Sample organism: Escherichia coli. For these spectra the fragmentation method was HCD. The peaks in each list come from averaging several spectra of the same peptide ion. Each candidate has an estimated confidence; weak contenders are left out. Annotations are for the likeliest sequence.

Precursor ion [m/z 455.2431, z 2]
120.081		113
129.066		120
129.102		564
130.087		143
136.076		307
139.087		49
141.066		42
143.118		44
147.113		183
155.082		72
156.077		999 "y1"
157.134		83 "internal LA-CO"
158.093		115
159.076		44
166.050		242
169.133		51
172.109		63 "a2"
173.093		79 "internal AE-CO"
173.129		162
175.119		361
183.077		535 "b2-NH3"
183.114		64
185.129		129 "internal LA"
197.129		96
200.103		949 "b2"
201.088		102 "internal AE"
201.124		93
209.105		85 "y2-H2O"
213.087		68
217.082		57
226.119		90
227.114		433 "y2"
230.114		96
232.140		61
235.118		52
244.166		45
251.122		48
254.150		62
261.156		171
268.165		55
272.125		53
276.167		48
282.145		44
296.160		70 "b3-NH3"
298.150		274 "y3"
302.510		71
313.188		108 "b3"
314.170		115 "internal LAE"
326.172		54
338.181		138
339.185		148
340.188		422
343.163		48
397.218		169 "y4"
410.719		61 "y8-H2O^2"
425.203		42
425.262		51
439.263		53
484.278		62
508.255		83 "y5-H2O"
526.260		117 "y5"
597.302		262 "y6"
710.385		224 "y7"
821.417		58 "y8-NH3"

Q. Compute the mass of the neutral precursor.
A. 908.472 Da; that is (m/z − 1.00728) times 2.

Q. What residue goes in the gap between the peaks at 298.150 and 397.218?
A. The gap amounts to 99.068; the matching residue is valine (V) at residue mass 99.068.

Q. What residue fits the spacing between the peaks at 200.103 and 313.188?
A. Gap: 113.085 | Match: leucine or isoleucine (L/I) | Residue mass: 113.084

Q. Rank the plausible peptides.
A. AQLAEVAAH, high

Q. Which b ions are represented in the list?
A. b2 and b3.

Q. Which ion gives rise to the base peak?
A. m/z 156.077 corresponds to y1, i.e. the last residue (H), charge 1+.

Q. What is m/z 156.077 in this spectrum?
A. Peak at m/z 156.077, assigned y1: the last residue (H), charge 1+.